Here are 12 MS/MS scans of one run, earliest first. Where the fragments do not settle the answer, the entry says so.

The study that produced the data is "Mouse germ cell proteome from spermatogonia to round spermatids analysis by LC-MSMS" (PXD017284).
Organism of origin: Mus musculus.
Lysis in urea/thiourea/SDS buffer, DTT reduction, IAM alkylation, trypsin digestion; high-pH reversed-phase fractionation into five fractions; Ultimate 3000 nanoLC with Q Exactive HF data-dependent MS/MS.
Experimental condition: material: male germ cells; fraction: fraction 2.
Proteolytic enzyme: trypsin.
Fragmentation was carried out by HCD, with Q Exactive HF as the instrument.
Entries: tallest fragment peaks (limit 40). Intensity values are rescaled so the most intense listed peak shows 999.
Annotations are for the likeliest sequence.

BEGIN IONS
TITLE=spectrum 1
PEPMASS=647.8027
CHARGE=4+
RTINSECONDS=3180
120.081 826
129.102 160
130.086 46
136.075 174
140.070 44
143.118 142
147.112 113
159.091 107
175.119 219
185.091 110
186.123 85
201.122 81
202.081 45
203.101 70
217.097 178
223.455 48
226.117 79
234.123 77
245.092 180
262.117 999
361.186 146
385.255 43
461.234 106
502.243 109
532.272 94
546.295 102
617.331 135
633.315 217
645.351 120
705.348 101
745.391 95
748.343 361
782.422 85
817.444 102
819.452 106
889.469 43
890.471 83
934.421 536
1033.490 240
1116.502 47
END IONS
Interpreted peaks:
120.08  Imm-F
175.12  y1
203.10  a2
645.35  y5
782.42  y6
1116.50  y9
Proposed peptide: ETFLHRPEFSPQ[Deamidated]SSC[Carbamidomethyl]HDELLR as its M+2 isotope (confidence 0.50); else ETFLHRPEFSPQSSC[Carbamidomethyl]HDELLR as its M+3 isotope (confidence 0.05); else another sequence or form (confidence 0.45)
A deamidated peptide is hard to tell from a heavier isotope of the unmodified one.

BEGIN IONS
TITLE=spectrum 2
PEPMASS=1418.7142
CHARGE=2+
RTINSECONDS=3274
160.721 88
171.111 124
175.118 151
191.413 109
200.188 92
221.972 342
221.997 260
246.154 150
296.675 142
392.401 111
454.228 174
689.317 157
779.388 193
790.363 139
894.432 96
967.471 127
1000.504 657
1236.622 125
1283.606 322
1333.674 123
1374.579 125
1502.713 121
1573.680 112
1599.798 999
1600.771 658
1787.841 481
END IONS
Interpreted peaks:
171.11  b2
175.12  y1
246.15  y2
454.23  PTGPT internal
689.32  y6
790.36  y7
894.43  y18²⁺
1000.50  y9
1236.62  b13
1283.61  y26²⁺
1333.67  b14
1502.71  y15
1599.80  y16
1787.84  y18
Proposed peptide: VAVPTGPTPLDSTPPGGGPHPLTGQEEAR as its M+1 isotope (confidence 0.90)
Calculated mass: 2834.4199 Da

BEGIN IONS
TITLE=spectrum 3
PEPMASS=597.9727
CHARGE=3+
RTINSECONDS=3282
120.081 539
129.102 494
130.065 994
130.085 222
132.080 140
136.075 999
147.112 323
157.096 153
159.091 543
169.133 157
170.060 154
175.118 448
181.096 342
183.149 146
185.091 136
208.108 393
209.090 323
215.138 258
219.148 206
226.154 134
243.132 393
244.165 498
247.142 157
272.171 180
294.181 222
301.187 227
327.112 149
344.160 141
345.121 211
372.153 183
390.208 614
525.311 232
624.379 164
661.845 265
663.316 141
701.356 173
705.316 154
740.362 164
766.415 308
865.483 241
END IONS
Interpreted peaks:
129.10  y1-H2O
130.09  y1-NH3
147.11  y1
209.09  b2-H2O
226.15  y2-H2O
244.17  y2
661.85  y13²⁺
766.42  y8
865.48  y9
Proposed peptide: EPLEPSC[Carbamidomethyl]IVGHVASAPK as its M+1 isotope (confidence 0.90)
Calculated mass: 1789.9033 Da

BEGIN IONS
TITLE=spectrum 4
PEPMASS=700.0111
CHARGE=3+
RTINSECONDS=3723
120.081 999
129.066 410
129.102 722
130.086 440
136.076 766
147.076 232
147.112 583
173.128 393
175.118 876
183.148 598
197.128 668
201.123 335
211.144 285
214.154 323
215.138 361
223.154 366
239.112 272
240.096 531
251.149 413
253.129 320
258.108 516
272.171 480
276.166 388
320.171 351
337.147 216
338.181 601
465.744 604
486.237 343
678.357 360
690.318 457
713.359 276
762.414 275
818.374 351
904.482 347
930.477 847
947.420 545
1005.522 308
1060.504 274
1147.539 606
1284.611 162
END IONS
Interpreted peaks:
120.08  Imm-F
173.13  a2
175.12  y1
201.12  b2
272.17  y2
320.17  b3-H2O
338.18  b3
690.32  y6
713.36  b6
818.37  y7
947.42  y8
1060.50  y9
1147.54  y10
Proposed peptide: VTHLFDVHSLEQSEMAPR as its M+2 isotope (confidence 0.99)
Calculated mass: 2095.0157 Da

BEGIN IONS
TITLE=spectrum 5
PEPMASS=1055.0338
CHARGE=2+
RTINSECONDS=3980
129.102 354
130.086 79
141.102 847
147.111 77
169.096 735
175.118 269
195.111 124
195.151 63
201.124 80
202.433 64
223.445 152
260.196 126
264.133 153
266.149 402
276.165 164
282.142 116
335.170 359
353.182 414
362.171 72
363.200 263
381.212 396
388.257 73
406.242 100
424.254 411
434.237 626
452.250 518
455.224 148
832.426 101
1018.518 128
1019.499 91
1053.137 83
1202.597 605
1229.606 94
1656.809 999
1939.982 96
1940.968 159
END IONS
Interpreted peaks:
129.10  y1-H2O
130.09  y1-NH3
141.10  a2
147.11  y1
169.10  b2
195.11  PP internal
201.12  SL internal
260.20  y2
264.13  PPS-H2O internal
266.15  b3
282.14  PPS internal
335.17  b4-H2O
353.18  b4
381.21  PPSV internal
388.26  y3
424.25  a5
434.24  b5-H2O
452.25  b5
455.22  PTAGQ internal
832.43  y7
1018.52  y8
1202.60  y10
1656.81  y15
1939.98  y18
Proposed peptide: APPSVPTAGQPSWSLDEQLK as its M+1 isotope (confidence 0.99)
Calculated mass: 2107.0586 Da

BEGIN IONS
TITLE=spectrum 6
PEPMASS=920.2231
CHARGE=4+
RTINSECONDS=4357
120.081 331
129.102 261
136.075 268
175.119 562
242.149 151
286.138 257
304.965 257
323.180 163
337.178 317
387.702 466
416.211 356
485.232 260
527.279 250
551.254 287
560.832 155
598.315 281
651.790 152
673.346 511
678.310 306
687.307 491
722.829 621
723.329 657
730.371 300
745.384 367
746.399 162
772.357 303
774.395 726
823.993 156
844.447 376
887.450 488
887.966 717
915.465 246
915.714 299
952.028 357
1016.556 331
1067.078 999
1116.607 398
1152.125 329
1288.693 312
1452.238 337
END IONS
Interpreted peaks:
175.12  y1
242.15  AAV internal
337.18  b6²⁺
387.70  b7²⁺
485.23  b9-NH3²⁺
551.25  b10²⁺
560.83  y9²⁺
651.79  b13²⁺
673.35  b6
678.31  b14-H2O²⁺
687.31  b14²⁺
722.83  b15²⁺
723.33  b15²⁺ 13C
746.40  a7
772.36  b16²⁺
774.40  b7
915.47  precursor-NH3⁴⁺
915.71  precursor-NH3⁴⁺ 13C
952.03  y16²⁺
1016.56  y17²⁺
1067.08  y18²⁺
1116.61  y19²⁺
1152.13  y20²⁺
Proposed peptide: RQGPPHTPDDGSGAAVTEQELLALDTIRPEHVLR as its M+2 isotope (confidence 0.90)
Calculated mass: 3674.8765 Da

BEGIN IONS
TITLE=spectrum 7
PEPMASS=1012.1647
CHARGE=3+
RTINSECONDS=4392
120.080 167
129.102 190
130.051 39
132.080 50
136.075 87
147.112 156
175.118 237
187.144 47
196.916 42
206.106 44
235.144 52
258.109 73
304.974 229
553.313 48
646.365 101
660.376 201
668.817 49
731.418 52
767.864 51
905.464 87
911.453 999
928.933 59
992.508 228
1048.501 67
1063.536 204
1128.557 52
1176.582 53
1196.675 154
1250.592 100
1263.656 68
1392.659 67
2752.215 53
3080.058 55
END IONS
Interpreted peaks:
120.08  b2-H2O²⁺
175.12  y1
660.38  y6
731.42  y7
905.46  y9
928.93  b18²⁺
992.51  y10
1063.54  y11
1263.66  y13
Proposed peptide: KQGENKENLDGGLDAAESLASSSAPAGFIR as its M+2 isotope (confidence 0.60); else another sequence or form (confidence 0.40)

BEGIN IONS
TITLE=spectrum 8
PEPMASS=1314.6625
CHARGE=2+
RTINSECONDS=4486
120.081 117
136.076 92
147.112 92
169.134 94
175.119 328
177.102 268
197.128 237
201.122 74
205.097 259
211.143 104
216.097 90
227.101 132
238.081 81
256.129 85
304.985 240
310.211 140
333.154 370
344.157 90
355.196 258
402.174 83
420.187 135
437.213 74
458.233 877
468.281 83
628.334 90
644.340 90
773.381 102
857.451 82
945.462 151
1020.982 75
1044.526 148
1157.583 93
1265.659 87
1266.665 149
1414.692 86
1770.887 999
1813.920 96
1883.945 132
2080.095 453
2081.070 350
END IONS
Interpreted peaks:
120.08  Imm-F
169.13  PV-CO internal
175.12  y1
177.10  a2
197.13  PV internal
205.10  b2
211.14  LP internal
216.10  QS internal
310.21  PVL internal
333.15  b3
344.16  y3-NH3
402.17  b4-H2O
420.19  b4
458.23  y4
644.34  y6
773.38  y7
857.45  b8
945.46  y9
1044.53  y10
1414.69  y13
1770.89  y17
1883.95  y18
2080.10  y20
Proposed peptide: GFQSQPVLPTSAEQIVATESVPGER as its M+1 isotope (confidence 0.99)
Calculated mass: 2626.3239 Da

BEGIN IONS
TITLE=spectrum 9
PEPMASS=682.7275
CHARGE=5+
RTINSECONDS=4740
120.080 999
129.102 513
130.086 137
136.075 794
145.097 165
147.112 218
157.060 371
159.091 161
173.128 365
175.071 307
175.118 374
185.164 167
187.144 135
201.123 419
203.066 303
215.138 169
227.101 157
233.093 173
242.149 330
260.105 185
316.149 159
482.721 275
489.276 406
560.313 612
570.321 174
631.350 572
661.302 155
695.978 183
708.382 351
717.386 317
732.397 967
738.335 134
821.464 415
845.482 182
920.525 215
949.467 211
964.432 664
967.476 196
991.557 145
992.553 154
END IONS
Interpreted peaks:
120.08  Imm-F
173.13  TV-CO internal
175.07  a2
175.12  y1
187.14  IT-CO internal
201.12  TV internal
203.07  b2
215.14  IT internal
233.09  MT internal
242.15  LQ internal
260.11  QM internal
316.15  b3
489.28  y4
560.31  y5
631.35  y6
732.40  y7
845.48  y8
992.55  y9
Proposed peptide: SDLQMTVLSFEKDDDRN[Deamidated]GHIDFITAASNLR (confidence 0.85); else another sequence or form (confidence 0.15)
Calculated mass: 3408.6256 Da

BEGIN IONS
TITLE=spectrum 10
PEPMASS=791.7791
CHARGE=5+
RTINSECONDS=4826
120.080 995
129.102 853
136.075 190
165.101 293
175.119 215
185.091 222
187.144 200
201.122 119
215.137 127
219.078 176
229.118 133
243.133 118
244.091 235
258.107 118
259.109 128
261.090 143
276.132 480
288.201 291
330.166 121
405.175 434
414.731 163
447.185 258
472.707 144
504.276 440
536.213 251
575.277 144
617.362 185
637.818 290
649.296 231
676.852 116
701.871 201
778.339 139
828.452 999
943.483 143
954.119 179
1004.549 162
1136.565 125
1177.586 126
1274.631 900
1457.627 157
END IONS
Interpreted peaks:
120.08  Imm-F
175.12  y1
185.09  PS internal
187.14  TL-CO internal
201.12  LS internal
215.14  TL internal
229.12  LD internal
243.13  IE internal
244.09  DQ internal
258.11  QE internal
259.11  b2-NH3
261.09  EM internal
276.13  b2
288.20  y2
330.17  TLD internal
405.18  b3
414.73  y7²⁺
447.19  PSFD internal
504.28  y4
536.21  b4
617.36  y5
637.82  y11²⁺
649.30  b5
701.87  y12²⁺
778.34  b6
828.45  y7
943.48  y8
1177.59  y10
1274.63  y11
Proposed peptide: FQEMIETTLDMDQVENHEFLVKPSFDPNLSELR as its M+3 isotope (confidence 0.80); else FQEMIETTLDMDQVEN[Deamidated]HEFLVKPSFDPNLSELR as its M+2 isotope (confidence 0.05)
A deamidated peptide is hard to tell from a heavier isotope of the unmodified one.

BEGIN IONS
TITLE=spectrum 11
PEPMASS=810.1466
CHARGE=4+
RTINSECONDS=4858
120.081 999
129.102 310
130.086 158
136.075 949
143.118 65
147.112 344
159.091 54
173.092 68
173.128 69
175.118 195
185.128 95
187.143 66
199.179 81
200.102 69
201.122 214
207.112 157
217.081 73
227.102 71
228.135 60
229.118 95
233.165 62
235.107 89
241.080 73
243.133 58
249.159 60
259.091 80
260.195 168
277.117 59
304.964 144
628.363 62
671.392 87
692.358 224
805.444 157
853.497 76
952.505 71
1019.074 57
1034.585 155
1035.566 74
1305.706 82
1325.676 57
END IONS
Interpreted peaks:
120.08  Imm-F
129.10  y1-H2O
130.09  y1-NH3
136.08  Imm-Y
147.11  y1
173.13  SL-CO internal
185.13  b2
201.12  SL internal
217.08  SE internal
228.14  QV internal
229.12  VE internal
241.08  EE-H2O internal
259.09  EE internal
260.20  y2
277.12  EF internal
628.36  y6-CH4SO
671.39  b6
692.36  y6
805.44  y7
853.50  b8-H2O
952.51  y8
1034.59  b9
1325.68  b11
Proposed peptide: LAHHLVSLYYQSEEQVEEEFLDM[Oxidation]AVLK as its M+1 isotope (confidence 0.90)
Calculated mass: 3235.5747 Da

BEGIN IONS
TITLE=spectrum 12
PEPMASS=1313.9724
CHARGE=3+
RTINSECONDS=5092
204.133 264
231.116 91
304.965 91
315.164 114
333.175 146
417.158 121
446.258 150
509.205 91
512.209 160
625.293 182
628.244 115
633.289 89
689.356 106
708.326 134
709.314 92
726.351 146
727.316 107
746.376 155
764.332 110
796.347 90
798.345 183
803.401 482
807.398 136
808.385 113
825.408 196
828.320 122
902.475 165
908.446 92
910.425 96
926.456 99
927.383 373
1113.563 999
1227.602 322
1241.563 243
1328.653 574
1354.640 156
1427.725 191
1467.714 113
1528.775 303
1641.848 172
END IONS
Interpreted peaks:
204.13  y2
231.12  b2
315.16  y3-H2O
333.18  y3
417.16  TEGE internal
446.26  y4
509.21  b4
689.36  y6
727.32  b6
746.38  y7
798.35  b7
803.40  y8
902.48  y9
927.38  b8
1113.56  y11
1227.60  y12
1328.65  y13
1427.73  y14
1528.78  y15
1641.85  y16
Proposed peptide: VMYDFAAEP[Oxidation]GNNELTVTEGEIITVTNPNVGGGWLEGK as its M+2 isotope (confidence 0.90)
Calculated mass: 3936.8728 Da